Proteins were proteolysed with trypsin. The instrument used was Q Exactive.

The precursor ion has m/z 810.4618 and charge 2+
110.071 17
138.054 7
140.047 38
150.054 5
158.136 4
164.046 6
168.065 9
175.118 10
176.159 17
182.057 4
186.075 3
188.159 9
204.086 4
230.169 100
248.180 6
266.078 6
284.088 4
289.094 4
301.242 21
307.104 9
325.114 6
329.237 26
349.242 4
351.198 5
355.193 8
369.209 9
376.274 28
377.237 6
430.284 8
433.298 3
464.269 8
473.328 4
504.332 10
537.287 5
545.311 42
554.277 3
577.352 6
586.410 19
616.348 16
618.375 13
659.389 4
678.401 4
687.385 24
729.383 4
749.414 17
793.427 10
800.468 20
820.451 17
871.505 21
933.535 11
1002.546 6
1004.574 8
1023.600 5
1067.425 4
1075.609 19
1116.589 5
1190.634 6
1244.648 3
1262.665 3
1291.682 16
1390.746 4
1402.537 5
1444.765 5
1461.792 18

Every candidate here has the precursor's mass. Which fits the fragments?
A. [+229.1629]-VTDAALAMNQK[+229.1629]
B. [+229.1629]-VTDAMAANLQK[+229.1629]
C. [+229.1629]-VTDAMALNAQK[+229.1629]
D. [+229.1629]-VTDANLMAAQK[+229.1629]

A ([+229.1629]-VTDAALAMNQK[+229.1629]).

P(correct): 99%
Assignments: tag ion at 230.169, a1 at 301.242, b1 at 329.237, y1 at 376.274, b2 at 430.284, y2 at 504.332, b3 at 545.311, b4 at 616.348, y3 at 618.375, a5 at 659.389, b5 at 687.385, y4 at 749.414, b6 at 800.468, y5 at 820.451, b7 at 871.505, y6 at 933.535, b8 at 1002.546, y7 at 1004.574, y8 at 1075.609, b9 at 1116.589, y9 at 1190.634, b10 at 1244.648, y10 at 1291.682